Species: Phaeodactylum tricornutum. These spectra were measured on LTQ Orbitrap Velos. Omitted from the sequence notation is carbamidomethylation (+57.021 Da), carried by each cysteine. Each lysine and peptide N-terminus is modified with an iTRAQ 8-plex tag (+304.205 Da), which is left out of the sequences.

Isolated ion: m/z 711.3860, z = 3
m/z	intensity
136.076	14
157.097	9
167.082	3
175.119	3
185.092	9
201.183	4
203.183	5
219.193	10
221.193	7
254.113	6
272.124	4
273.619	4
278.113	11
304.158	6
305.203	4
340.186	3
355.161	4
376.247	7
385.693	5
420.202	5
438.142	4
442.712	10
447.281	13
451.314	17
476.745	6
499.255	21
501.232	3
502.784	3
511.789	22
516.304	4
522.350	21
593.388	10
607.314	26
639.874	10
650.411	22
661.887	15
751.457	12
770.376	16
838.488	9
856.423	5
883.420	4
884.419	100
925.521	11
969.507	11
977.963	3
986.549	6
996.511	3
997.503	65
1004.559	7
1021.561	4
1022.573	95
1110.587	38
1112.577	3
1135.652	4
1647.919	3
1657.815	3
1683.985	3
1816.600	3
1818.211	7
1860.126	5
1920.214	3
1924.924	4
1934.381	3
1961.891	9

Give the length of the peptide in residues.
15 amino acid residues.

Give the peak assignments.
136.076 is imm. Y; 157.097 is PS-CO internal; 167.082 is PS-H2O internal; 185.092 is PS internal; 254.113 is PSS-H2O internal; 272.124 is PSS internal; 278.113 is YN internal; 376.247 is b1; 438.142 is CYN internal; 447.281 is b2; 451.314 is y1; 501.232 is PSSTGA internal; 502.784 is y8-H2O^2; 511.789 is y8^2; 522.350 is y2; 593.388 is y3; 607.314 is b3; 650.411 is y4; 751.457 is y5; 770.376 is b4; 838.488 is y6; 856.423 is a5; 884.419 is b5; 925.521 is y7; 969.507 is a6; 997.503 is b6; 1004.559 is y8-H2O; 1022.573 is y8; 1110.587 is b7; 1135.652 is y9

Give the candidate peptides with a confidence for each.
AACYNIIPSSTGAAK (prob. 0.99)